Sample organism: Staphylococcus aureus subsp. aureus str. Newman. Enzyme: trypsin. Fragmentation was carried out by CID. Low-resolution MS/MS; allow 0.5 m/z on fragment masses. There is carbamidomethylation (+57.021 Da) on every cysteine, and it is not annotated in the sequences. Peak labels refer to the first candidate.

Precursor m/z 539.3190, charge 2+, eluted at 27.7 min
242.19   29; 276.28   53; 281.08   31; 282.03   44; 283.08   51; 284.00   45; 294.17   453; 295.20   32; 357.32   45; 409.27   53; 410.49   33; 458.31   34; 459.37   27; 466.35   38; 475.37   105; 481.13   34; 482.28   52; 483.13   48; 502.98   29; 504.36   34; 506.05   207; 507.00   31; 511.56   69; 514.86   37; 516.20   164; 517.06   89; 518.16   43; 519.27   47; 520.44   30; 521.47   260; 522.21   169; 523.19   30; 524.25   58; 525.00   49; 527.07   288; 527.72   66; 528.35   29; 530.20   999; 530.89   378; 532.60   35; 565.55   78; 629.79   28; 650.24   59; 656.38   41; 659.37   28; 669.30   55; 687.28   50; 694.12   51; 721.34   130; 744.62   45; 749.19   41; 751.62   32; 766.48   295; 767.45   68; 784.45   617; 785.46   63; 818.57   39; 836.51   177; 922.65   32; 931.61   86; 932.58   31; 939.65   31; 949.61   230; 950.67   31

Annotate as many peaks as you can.
294.17 [y2], 409.27 [y3], 721.34 [y6], 836.51 [y7], 949.61 [y8], 475.37 [y8++], 242.19 [b2], 357.32 [b3], 669.30 [b6], 784.45 [b7], 931.61 [b8], 519.27 [y4-H2O], 524.25 [b5-NH3], 766.48 [b7-H2O], 530.20 [parent-H2O++], 785.46 [b7 isotope], 950.67 [y8 isotope]

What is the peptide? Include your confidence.
KLDAIKDFK
How sure: confident, 99%
Alternatives: none close

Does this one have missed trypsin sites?
It contains 2, located after K1 and K6.